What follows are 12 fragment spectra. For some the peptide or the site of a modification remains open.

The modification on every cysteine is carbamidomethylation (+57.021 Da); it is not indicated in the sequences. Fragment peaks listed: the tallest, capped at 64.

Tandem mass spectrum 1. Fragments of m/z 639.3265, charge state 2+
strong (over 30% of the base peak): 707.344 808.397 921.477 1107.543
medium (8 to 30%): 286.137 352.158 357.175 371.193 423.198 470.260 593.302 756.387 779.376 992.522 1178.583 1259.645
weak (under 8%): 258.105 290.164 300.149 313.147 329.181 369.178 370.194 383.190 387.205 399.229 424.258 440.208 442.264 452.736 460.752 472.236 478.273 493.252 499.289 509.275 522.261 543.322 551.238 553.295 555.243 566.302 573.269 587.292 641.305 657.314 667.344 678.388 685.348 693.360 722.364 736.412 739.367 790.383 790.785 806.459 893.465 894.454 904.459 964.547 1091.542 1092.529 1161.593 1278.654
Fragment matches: nothing assigned
Shortlist: none found

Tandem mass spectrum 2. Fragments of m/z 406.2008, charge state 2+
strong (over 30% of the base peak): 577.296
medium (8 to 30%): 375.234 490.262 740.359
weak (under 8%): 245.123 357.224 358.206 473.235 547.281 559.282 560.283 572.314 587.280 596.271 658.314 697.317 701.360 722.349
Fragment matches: y3 +LSR 375.23 | y4 +D 490.26 | y5 +S 577.30 | y6 +Y 740.36 | y2-17 245.12 | y3-18 357.22 | y3-17 358.21 | y4-17 473.24 | y5-18 559.28 | y6-18 722.35
Shortlist:
- AYSDLSR, fairly high, 90%
Calculated monoisotopic mass: 810.3872 Da
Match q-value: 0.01
Species: Homo sapiens

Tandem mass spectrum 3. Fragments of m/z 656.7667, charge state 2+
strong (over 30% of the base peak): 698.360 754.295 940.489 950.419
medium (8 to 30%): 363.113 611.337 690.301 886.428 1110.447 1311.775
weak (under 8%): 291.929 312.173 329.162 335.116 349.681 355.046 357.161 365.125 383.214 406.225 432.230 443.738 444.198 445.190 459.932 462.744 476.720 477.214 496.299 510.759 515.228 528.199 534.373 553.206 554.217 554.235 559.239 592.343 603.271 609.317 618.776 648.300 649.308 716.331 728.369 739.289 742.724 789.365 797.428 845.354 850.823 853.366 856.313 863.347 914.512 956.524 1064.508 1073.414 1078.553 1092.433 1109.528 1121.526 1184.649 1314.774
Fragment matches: nothing assigned
Shortlist: none found

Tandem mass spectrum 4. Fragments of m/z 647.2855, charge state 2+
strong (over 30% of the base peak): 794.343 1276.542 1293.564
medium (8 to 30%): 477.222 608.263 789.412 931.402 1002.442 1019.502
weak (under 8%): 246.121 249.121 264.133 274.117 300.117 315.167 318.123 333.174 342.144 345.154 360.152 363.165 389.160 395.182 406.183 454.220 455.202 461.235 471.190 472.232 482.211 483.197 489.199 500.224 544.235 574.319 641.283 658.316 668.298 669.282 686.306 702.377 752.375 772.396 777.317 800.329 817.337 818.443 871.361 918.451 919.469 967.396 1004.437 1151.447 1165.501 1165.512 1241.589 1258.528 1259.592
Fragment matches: y3 +ACR 406.18 | y4 +A 477.22 | y5 +M 608.26 | y6 +W 794.34 | y7 +H 931.40 | y8 +A 1002.44 | y9 +Y 1165.50 | b3 +QYA 363.17 | b4 +H 500.22 | b5 +W 686.31 | b6 +M 817.34 | y2-17 318.12 | y3-17 389.16 | y6-17 777.32 | b2-18 274.12 | b3-18 345.15 | b4-18 482.21 | b4-17 483.20 | b5-18 668.30 | b5-17 669.28 | b7-17 871.36 | a2 264.13 | a4 472.23 | parent 1293.56 | internal AHW 395.18
Shortlist:
- QYAHWMAACR, high, 99%
Calculated monoisotopic mass: 1292.5543 Da
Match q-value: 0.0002
Species: Homo sapiens

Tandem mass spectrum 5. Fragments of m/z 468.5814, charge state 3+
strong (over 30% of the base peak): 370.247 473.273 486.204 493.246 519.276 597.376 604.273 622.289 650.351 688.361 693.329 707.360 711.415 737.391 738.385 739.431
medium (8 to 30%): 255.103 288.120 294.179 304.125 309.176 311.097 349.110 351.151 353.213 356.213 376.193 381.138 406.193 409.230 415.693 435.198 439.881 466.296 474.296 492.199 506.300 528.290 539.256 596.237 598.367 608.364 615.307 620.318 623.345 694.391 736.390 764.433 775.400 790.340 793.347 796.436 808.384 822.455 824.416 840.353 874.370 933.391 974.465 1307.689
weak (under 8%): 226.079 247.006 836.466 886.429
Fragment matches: y4 493.25 | y5 +E 622.29 | y6 +A 693.33 | b3 +KIQ 370.25 | b5 +IN 597.38 | b6 +N 711.42 | b6^2+ 356.21 | y5-18 604.27 | y7-17 790.34 | b6-17 694.39 | b11-18^2+ 620.32
Shortlist:
- KIQINNAENTMK, fairly high, 90%
Calculated monoisotopic mass: 1402.7238 Da
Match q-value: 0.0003
Species: Homo sapiens

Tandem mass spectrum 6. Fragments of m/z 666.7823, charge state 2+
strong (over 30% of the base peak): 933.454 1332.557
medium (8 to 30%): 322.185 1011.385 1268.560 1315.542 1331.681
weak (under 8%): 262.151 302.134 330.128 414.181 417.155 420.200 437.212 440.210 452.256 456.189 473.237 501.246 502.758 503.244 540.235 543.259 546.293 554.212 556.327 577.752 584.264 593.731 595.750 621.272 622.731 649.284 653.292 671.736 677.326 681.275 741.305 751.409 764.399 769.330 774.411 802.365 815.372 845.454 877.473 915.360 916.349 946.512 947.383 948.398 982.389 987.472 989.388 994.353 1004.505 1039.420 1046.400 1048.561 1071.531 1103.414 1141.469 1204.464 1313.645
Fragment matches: y2 +FR 322.19 | y3 +D 437.21 | y5 +TD 653.29 | y7 +M(ox)D 915.36 | y8 +M 1046.40 | y9 +G 1103.41 | y10 +T 1204.46 | b9 1011.39 | y9-64 1039.42 | y10-18^2+ 593.73 | b9-64 947.38 | b9-17 994.35 | parent 1332.56
Shortlist:
- KTGMM(ox)DTDDFR, fairly high, 85%
Calculated monoisotopic mass: 1331.5486 Da
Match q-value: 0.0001

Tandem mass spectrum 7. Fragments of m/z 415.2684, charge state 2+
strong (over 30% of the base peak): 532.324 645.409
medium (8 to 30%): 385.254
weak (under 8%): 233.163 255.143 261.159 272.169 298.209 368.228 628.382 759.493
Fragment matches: y2 +PR 272.17 | y3 +I 385.25 | y4 +F 532.32 | y5 +L 645.41 | b3 +ALL 298.21 | y2-17 255.14 | y3-17 368.23 | y5-17 628.38 | internal LF-28 233.16 | internal LF 261.16
Shortlist:
- ALLFIPR, medium, 80%

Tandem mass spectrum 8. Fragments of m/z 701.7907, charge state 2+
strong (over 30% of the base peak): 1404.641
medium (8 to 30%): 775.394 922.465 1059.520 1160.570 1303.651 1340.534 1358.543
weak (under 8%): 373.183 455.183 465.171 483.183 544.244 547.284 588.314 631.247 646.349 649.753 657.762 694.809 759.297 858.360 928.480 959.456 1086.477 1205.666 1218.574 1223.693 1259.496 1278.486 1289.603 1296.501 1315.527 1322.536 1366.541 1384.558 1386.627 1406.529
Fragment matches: nothing assigned
Shortlist: no reliable match

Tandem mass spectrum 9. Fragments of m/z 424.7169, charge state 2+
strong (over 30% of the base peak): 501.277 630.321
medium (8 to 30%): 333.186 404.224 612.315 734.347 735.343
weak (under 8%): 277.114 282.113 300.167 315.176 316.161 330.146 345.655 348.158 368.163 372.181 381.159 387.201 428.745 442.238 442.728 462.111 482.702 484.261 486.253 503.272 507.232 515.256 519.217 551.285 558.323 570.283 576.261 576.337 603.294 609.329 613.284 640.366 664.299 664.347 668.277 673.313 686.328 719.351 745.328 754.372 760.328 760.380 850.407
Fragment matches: y3 +TGR 333.19 | y4 +A 404.22 | y5 +P 501.28 | y6 +E 630.32 | b3 +AFE 348.16 | y3-18 315.18 | y3-17 316.16 | y4-17 387.20 | y6-18 612.32 | b3-18 330.15
Shortlist:
- AFEPATGR, medium, 80%

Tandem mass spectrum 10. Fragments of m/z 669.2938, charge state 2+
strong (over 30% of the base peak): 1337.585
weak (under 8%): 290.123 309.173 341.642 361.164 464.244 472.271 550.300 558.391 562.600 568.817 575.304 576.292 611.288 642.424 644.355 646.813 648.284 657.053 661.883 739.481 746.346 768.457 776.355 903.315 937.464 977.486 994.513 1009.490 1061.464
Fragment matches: nothing assigned
Shortlist: unknown

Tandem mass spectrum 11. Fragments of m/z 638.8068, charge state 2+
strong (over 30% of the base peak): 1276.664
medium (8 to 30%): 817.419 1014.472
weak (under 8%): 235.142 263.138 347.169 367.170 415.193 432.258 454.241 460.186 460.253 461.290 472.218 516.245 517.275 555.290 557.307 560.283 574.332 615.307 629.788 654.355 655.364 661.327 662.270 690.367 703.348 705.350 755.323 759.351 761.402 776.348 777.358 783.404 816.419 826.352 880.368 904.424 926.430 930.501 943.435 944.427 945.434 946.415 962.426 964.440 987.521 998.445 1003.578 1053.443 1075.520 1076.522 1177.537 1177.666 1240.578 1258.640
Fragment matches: nothing assigned
Shortlist: no reliable match

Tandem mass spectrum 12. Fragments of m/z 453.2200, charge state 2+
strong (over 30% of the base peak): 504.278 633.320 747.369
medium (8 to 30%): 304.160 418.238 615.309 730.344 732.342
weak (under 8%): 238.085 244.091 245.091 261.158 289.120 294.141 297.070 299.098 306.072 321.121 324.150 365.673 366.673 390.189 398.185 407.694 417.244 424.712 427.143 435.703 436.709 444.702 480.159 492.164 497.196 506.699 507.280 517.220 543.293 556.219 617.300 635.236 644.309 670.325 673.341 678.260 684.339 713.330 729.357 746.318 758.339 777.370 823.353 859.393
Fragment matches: y2 +ER 304.16 | y3 +L 417.24 | y4 +S 504.28 | y5 +E 633.32 | y6 +N 747.37 | y7^2+ +T 424.71 | y5-18 615.31 | y6-18 729.36 | y6-17 730.34 | y6-17^2+ 365.67 | parent-17^2+ 444.70 | internal NE 244.09
Shortlist:
- GTNESLER, high, 98%
Calculated monoisotopic mass: 904.4250 Da
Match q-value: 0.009

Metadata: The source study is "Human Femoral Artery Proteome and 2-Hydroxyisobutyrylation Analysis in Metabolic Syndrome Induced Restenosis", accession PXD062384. The sample was sourced from Homo sapiens. The protease here was trypsin. The mass spectrometer was timsTOF Pro. Fragments with a clear isotope pattern were recalculated as singly charged ions.